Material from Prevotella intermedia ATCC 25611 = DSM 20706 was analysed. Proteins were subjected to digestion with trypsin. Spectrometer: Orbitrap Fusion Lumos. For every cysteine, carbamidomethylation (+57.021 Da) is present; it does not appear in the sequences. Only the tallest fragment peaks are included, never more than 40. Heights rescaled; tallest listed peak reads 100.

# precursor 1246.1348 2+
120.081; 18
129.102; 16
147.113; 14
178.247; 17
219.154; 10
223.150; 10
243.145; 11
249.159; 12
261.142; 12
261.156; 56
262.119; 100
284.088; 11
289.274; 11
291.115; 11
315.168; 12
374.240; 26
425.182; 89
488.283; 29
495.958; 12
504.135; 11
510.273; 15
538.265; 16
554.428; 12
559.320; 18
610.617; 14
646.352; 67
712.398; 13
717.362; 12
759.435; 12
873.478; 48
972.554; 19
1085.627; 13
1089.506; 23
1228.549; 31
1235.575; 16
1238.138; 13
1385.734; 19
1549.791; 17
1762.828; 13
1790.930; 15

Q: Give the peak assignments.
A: immonium F = 120.081, y1-18 = 129.102, y1 = 147.113, y3-18 = 243.145, y3 = 261.156, b2 = 262.119, NIS internal = 315.168, y4 = 374.240, b3 = 425.182, y5 = 488.283, a4 = 510.273, b4 = 538.265, y6 = 559.320, y7 = 646.352, y8 = 759.435, y9 = 873.478, y10 = 972.554, y11 = 1085.627, b8-17 = 1089.506, b9 = 1235.575, y14 = 1385.734, y17 = 1790.930

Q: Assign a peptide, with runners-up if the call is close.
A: FNYIYNKYEGNIVNISANIGGK, 99%